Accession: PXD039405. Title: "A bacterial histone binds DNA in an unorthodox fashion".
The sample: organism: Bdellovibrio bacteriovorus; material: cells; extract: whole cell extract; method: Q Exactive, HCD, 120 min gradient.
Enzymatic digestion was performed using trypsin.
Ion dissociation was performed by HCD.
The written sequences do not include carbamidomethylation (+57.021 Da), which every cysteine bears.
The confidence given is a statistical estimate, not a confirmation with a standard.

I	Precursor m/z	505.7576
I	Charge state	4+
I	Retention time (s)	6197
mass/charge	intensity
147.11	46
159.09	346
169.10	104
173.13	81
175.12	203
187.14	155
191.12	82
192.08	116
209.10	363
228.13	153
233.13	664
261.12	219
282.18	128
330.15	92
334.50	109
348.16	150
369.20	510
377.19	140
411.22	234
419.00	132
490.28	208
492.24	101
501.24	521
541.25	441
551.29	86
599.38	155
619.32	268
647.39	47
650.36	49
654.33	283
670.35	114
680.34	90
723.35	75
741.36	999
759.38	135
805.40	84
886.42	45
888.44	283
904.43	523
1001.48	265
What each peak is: 175.12 (y1 +R) | 369.20 (y3 +GH) | 541.25 (y5 +GD) | 654.33 (y6 +L) | 741.36 (y7 +S) | 904.43 (y8 +Y) | 1001.48 (y9 +P) | 501.24 (y9 2+) | 334.50 (y9 3+) | 209.10 (b2 +AH) | 377.19 (b4 +PA) | 490.28 (b5 +I) | 619.32 (b6 +E) | 805.40 (b7 +W) | 723.35 (y7-H2O) | 886.42 (y8-H2O) | 492.24 (y9-H2O 2+) | 888.44 (b8-H2O) | 169.10 (internal PA) | 233.13 (internal PY-CO) | 261.12 (internal PY) | 282.18 (internal PAI) | 330.15 (internal PYS-H2O) | 348.16 (internal PYS) | 411.22 (internal PAIE) | 159.09 (imm(W))
Top candidate: AHPAIEWTIPYSLGDGHR
Probability: 0.99
Mods: none
Molecular formula: C92H134N26O26
Calculated monoisotopic mass: 2018.9963 Da
Precursor mass error: +2.5 ppm
Explained intensity: 84%
Backbone bonds with an ion: 12 of 17
Protein: ABC-type antimicrobial peptide transporter, permease component (Bd1112, Q6MNW8)
Residues whose order the peaks leave open: A1-H2, P3-A4, T8-I9, G14-D15, G16-H17